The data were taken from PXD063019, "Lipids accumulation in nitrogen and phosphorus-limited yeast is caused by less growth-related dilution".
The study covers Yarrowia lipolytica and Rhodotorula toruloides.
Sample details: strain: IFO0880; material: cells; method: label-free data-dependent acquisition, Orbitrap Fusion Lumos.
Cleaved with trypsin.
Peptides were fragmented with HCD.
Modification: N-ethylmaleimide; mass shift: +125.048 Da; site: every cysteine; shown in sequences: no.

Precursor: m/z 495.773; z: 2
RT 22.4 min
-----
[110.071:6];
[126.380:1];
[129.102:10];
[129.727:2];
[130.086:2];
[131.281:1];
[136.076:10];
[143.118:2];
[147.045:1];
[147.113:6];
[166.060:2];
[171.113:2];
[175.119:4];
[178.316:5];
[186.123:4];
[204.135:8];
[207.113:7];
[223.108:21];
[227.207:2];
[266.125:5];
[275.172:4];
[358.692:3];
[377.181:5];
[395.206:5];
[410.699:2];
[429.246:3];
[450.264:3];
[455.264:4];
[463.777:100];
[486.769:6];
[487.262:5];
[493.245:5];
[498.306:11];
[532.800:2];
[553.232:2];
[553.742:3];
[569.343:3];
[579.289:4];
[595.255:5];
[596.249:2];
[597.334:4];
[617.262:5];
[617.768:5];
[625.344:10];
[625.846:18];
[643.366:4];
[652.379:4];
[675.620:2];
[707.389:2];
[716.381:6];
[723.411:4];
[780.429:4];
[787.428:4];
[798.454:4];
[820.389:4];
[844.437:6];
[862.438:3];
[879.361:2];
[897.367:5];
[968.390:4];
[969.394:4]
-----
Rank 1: RLLDAM(+15.99)AGK
Chance of being right: 0.98
Alternatives: none found
Molecular formula: C41H75N13O13S
Backbone bonds with an ion: 5 of 8
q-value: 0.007
Measured neutral mass: 989.531 Da
Peak identities:
129.102 → y1-18
130.086 → y1-17
147.113 → y1
186.123 → y2-18
204.135 → y2
275.172 → y3
358.692 → b6^2
429.246 → y5-64
463.777 → precursor-64^2
486.769 → precursor-18^2
487.262 → precursor-17^2
493.245 → y5
498.306 → b4
569.343 → b5
652.379 → b6-64
716.381 → b6
844.437 → b8